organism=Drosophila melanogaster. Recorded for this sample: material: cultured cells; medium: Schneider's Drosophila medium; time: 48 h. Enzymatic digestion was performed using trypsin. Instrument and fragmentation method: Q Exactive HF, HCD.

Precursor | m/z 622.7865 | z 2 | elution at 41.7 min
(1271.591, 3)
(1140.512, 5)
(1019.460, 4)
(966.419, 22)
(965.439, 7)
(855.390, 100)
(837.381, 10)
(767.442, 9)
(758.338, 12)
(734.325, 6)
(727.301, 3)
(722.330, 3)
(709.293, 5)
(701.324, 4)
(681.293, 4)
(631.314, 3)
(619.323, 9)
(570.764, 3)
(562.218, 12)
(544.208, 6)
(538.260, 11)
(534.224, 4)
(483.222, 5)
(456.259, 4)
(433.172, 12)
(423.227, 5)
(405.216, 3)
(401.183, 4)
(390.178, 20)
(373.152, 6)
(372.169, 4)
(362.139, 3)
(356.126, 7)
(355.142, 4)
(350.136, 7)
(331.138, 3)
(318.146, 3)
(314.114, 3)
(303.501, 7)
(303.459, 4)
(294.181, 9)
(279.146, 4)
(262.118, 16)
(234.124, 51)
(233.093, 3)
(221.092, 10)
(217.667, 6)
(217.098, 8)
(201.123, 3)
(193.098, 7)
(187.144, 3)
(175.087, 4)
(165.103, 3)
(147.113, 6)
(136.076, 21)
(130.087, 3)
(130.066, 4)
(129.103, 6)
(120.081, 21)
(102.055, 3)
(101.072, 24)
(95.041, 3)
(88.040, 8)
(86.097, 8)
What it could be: {"NFQPGYDEFK": "very likely"}
Mods: none; Molecular formula: C58H77N13O18; Calculated monoisotopic mass: 1243.5510 Da; Error: +6.0 ppm; Explained intensity: 72%; Bonds covered: 8 of 9; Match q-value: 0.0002
Ions assigned: 88.040 [immonium D], 101.072 [immonium Q], 102.055 [immonium E], 120.081 [immonium F], 129.103 [y1-H2O], 130.087 [y1-NH3], 136.076 [immonium Y], 147.113 [y1], 193.098 [int(GY-CO)], 221.092 [int(GY)], 234.124 [a2], 262.118 [b2], 294.181 [y2], 318.146 [int(PGY)], 372.169 [b3-H2O], 373.152 [b3-NH3], 390.178 [b3], 405.216 [y3-H2O], 423.227 [y3], 433.172 [int(PGYD)], 483.222 [y8-H2O++], 538.260 [y4], 562.218 [int(PGYDE)], 701.324 [y5], 758.338 [y6], 837.381 [y7-H2O], 855.390 [y7], 965.439 [y8-H2O], 966.419 [y8-NH3]